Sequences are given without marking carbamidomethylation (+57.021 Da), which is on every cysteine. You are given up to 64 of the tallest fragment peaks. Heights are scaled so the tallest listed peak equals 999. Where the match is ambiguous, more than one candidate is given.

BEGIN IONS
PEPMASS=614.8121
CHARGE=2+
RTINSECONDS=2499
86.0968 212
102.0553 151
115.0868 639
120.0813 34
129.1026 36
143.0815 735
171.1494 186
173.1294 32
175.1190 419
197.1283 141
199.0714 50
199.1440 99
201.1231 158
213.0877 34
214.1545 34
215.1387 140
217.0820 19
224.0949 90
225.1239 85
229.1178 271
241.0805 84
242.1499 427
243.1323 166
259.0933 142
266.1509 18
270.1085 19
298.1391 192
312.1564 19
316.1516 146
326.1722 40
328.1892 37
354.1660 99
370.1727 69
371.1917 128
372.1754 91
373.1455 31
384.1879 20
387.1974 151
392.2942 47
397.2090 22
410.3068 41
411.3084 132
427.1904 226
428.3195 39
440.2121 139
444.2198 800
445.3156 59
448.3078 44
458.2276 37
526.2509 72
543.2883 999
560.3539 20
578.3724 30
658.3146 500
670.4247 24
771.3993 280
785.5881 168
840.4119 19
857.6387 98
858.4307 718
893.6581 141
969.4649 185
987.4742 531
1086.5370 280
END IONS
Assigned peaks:
175.1190: y1
387.1974: y3
444.2198: y4
543.2883: y5
658.3146: y6
771.3993: y7
858.4307: y8
987.4742: y9
1086.5370: y10
143.0815: b1
242.1499: b2
371.1917: b3
458.2276: b4
370.1727: y3-NH3
427.1904: y4-NH3
969.4649: y9-H2O
440.2121: b4-H2O
115.0868: a1
214.1545: a2
173.1294: int(SL-CO)
199.0714: int(ES-H2O)
201.1231: int(SL)
213.0877: int(PD)
217.0820: int(ES)
229.1178: int(VE)
270.1085: int(GPD)
298.1391: int(VES-H2O)
316.1516: int(VES)
328.1892: int(LDV)
86.0968: L/I immonium
102.0553: E immonium
Peptide call: [+43.0058]-VVESLDVGPDR (0.85) or other (0.15)
Modified residues: carbamylation on the N-terminus
Bonds covered: 9 of 10
Protein match: Collagen alpha-3(VI) chain (Col6a3, E9PWQ3)
Order not shown by the fragments: P9-D10

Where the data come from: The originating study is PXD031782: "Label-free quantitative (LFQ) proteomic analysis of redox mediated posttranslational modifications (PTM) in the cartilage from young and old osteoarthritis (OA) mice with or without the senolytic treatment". This one is from Mus musculus. Cleavage enzyme: trypsin. The measurements were made on Q Exactive HF.